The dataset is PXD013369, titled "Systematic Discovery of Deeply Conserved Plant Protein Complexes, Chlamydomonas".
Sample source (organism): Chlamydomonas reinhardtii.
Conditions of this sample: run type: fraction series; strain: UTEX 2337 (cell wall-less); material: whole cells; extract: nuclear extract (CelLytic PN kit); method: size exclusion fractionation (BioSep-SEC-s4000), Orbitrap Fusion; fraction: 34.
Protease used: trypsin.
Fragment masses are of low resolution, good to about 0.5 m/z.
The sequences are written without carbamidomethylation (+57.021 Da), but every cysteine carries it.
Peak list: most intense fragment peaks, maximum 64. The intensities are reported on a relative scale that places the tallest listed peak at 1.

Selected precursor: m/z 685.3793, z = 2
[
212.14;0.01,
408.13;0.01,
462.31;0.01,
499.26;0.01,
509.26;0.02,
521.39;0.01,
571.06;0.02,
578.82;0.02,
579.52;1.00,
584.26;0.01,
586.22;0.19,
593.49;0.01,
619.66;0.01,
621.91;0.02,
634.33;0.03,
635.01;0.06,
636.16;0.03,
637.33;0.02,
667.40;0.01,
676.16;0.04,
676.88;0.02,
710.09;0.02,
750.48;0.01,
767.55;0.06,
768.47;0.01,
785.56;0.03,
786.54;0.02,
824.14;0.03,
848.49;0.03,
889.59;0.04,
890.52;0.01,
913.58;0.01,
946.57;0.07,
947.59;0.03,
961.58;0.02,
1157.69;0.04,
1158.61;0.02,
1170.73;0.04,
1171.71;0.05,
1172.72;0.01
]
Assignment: VLPNPVLQYGNR
Confidence: near certain, 99%
Modifications: none; Formula: C62H100N18O17; Calculated monoisotopic mass: 1368.7514 Da; Share of listed intensity explained: 54%; Bonds covered: 2 of 11; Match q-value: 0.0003; Source protein: Argonaute-like protein (CHLRE_04g214250v5, A0A2K3DTU5); Species: Chlamydomonas reinhardtii; Precursor neutral mass: 1368.744 Da; Order taken from the database: V1-L2, P3-N4, P5-R12
Ion assignments: {"y8": 946.57, "y10": 1157.69, "y10^2+": 579.52, "y8 isotope": 947.59, "y10 isotope": 1158.61}